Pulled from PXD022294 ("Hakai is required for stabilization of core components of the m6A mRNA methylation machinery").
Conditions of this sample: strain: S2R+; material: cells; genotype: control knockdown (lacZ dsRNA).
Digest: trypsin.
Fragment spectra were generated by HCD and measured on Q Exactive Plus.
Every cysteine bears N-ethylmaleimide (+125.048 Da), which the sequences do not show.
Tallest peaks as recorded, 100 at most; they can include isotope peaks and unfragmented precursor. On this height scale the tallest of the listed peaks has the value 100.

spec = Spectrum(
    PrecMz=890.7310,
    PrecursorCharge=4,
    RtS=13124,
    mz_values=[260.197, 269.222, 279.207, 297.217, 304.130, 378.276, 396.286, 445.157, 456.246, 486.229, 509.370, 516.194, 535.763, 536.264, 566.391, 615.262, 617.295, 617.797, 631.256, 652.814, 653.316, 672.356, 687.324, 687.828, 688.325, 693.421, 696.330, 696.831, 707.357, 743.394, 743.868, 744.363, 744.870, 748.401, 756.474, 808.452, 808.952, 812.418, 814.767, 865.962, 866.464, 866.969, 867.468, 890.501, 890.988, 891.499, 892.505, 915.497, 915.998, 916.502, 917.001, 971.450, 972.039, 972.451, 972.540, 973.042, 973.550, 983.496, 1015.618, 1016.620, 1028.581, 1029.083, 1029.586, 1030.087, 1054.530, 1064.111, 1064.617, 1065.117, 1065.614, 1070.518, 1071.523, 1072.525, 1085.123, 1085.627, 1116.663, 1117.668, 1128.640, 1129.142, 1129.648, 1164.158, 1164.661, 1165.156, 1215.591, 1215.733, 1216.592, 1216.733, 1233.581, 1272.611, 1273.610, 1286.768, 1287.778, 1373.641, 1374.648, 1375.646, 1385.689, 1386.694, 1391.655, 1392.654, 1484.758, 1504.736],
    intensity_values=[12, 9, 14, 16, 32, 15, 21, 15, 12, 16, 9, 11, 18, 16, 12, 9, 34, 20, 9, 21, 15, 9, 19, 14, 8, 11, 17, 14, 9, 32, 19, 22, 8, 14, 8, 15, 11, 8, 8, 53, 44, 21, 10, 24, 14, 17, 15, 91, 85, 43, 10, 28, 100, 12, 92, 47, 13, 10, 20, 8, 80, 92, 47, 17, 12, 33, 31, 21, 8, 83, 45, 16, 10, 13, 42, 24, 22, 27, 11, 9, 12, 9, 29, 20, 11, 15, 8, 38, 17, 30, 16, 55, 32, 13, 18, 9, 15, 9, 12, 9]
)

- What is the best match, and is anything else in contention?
  (ac)-STKAELACVYASLILVDDDVAVTGEKINTILK (prob. 0.90)

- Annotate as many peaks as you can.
  972.039 y18++ | 1029.083 y19++ isotope | 972.540 y18++ isotope | 915.497 b16++ | 915.998 b16++ isotope | 1070.518 b9 | 1028.581 y19++ | 1373.641 b12-H2O | 865.962 b15++ | 973.042 y18++ 2nd isotope | 1029.586 y19++ 2nd isotope | 1071.523 b9 isotope | 866.464 b15++ isotope | 916.502 b16++ 2nd isotope | 1116.663 y10 | 617.295 b10++ | 1374.648 b12-H2O isotope | 743.394 b7 | 1286.768 y12 | 971.450 b8 | 1129.142 y21++ isotope | 1117.668 y10 isotope | 744.363 b13-NH3++ | 1128.640 y21++ | 866.969 b15++ 2nd isotope | 652.814 b11++ | 617.797 b10++ isotope | 1015.618 y9 | 1215.733 y11 | 743.868 b13-H2O++ | 687.324 b12-H2O++ | 535.763 b9++ | 696.330 b12++ | 1030.087 y19++ 3rd isotope | 1287.778 y12 isotope | 486.229 b8++ | 536.264 b9++ isotope | 1072.525 b9 2nd isotope | 445.157 internal-VDDD | 1391.655 b12 | 1216.733 y11 isotope | 653.316 b11++ isotope | 808.452 y15++ | 687.828 b12-H2O++ isotope | 696.831 b12++ isotope | 973.550 y18++ 3rd isotope | 1085.627 y20++ isotope | 1375.646 b12-H2O 2nd isotope | 260.197 y2 | 972.451 b8 isotope | 1164.661 y22++ isotope | 1129.648 y21++ 2nd isotope | 808.952 y15++ isotope | 693.421 y13++ | 1085.123 y20++ | 867.468 b15++ 3rd isotope | 917.001 b16++ 3rd isotope | 1504.736 b13 | 1164.158 y22++ | 1392.654 b12 isotope | 1165.156 y22++ 2nd isotope | 672.356 b6 | 744.870 b13-NH3++ isotope | 1233.581 b10 | 1016.620 y9 isotope | 688.325 b12-H2O++ 2nd isotope

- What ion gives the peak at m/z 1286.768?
  That peak, m/z 1286.768, is y12: the last 12 residues (AVTGEKINTILK), charge 1+.

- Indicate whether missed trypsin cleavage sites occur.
  No cut occurred after K3 and K26, so the count is 2.